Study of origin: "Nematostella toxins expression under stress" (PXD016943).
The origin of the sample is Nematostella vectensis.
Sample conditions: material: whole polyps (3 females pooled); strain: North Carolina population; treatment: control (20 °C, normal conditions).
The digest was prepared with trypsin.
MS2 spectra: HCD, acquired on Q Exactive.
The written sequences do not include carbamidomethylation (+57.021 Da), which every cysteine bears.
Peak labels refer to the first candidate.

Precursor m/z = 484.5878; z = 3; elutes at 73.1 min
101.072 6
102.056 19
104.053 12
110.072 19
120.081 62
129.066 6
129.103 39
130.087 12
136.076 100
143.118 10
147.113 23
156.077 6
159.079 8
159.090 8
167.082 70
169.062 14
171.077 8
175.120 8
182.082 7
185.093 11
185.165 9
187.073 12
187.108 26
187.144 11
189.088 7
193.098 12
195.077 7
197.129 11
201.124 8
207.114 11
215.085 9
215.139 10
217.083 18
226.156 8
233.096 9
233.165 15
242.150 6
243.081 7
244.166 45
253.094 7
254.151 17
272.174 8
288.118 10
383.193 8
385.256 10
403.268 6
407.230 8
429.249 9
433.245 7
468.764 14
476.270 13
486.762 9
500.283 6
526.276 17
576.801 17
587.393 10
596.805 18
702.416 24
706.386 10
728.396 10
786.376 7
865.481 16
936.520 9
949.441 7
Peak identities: 147.11 = y1; 403.27 = y3; 587.39 = y5; 702.42 = y6; 865.48 = y7; 433.25 = y7^2+; 936.52 = y8; 468.76 = y8^2+; 526.28 = y9^2+; 576.80 = y10^2+; 187.07 = b2; 129.10 = y1-18; 130.09 = y1-17; 385.26 = y3-18; 169.06 = b2-18; 383.19 = b4-18; 102.06 = a1; 159.08 = a2; 288.12 = int(TDA); 101.07 = Q immonium; 136.08 = Y immonium
Sequences that fit:
  EGITDAYDAIQKK, 99%
PTMs: none; Monoisotopic mass: 1450.7304 Da; Mass error: +7.7 ppm; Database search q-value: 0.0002; Protein's organism: Nematostella vectensis; Residues whose order the peaks leave open: E1-G2, A9-I10, Q11-K12